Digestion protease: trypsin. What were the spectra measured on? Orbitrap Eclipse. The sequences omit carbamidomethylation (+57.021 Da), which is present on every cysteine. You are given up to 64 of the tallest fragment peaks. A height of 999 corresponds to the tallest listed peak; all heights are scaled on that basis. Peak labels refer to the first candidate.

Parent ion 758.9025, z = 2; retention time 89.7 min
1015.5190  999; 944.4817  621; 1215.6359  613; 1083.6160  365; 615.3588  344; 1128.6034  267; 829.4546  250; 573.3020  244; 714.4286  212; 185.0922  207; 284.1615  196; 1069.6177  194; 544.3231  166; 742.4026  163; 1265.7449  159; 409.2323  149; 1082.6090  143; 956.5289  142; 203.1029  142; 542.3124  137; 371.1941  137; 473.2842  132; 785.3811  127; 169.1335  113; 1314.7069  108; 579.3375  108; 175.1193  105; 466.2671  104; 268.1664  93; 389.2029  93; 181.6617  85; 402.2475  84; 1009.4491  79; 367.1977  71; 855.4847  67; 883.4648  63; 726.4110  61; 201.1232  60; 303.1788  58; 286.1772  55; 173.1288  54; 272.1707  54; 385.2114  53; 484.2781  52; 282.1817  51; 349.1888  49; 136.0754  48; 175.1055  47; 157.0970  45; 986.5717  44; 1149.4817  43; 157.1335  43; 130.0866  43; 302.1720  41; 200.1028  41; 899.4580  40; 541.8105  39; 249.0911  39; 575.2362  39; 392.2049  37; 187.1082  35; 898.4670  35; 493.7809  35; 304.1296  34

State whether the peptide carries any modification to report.
No, none to report.

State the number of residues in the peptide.
It has 15 residues.

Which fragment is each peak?
173.1288 internal-TV-CO | 175.1055 a2 | 175.1193 y1 | 185.0922 b2-H2O | 187.1082 internal-VS | 201.1232 internal-TV | 203.1029 b2 | 284.1615 b3-H2O | 302.1720 b3 | 303.1788 y2 | 371.1941 b4-H2O | 389.2029 b4 | 402.2475 y3 | 473.2842 y4 | 484.2781 b5-H2O | 544.3231 y5 | 615.3588 y6 | 714.4286 y7 | 829.4546 y8 | 944.4817 y9 | 1015.5190 y10 | 1128.6034 y11 | 1215.6359 y12 | 1314.7069 y13

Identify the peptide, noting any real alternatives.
{"TTVSLADDVAAAVQR": "99%"}
Further peaks fit a co-eluting peptide: YTGAAQAAGAM(ox)PVLTLYGIPHR, charge 3, m/z 758.73; its peaks: 409.2323 y3 | 579.3375 y5 | 742.4026 y6 | 855.4847 y7 | 956.5289 y8 | 1009.4491 b11 | 1069.6177 y9 | 1265.7449 y11